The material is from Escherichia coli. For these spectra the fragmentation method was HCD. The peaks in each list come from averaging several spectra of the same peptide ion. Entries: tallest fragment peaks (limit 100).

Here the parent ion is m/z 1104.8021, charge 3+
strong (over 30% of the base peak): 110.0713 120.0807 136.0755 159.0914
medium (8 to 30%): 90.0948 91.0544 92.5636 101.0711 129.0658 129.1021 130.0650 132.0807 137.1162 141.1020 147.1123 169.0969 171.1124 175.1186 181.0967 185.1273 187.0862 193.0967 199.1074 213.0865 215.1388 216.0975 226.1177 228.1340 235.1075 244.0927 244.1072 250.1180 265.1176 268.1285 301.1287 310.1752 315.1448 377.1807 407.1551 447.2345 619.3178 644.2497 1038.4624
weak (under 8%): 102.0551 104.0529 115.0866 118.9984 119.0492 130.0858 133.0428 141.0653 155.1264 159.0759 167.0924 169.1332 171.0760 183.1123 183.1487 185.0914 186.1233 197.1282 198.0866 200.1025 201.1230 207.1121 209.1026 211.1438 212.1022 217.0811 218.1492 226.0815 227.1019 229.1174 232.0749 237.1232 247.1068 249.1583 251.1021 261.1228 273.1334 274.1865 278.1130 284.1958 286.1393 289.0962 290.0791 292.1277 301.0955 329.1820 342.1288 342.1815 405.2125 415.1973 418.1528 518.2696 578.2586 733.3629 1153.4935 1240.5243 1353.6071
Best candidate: AGWC[Carbamidomethyl]ADYN[Deamidated]EPTSFLNTMLSN[Deamidated]SSMNTAHYK
Posterior probability: 0.50
Lower-ranked matches: AGWC[Carbamidomethyl]ADYNEPTSFLN[Deamidated]TMLSN[Deamidated]SSMNTAHYK (0.40)
The peaks do not settle the modification site.
Source protein: Periplasmic oligopeptide-binding protein OppA (oppA, P23843)
Location: 440-468
Protein's organism: Escherichia coli
Peak identities (top candidate): 101.0711 a2; 102.0551 E immonium; 104.0529 M immonium; 110.0713 H immonium; 120.0807 F immonium; 129.0658 b2; 129.1021 y1-H2O; 130.0858 y1-NH3; 133.0428 C(cam) immonium; 136.0755 Y immonium; 147.1123 y1; 159.0914 W immonium; 268.1285 int PTS-H2O; 286.1393 int PTS; 310.1752 y2; 315.1448 b3; 329.1820 int LNT; 342.1288 int N[Deamidated]EP; 418.1528 int WC[Carbamidomethyl]A; 447.2345 y3; 518.2696 y4; 619.3178 y5; 733.3629 y6; 1038.4624 y9; 1153.4935 y10; 1240.5243 y11; 1353.6071 y12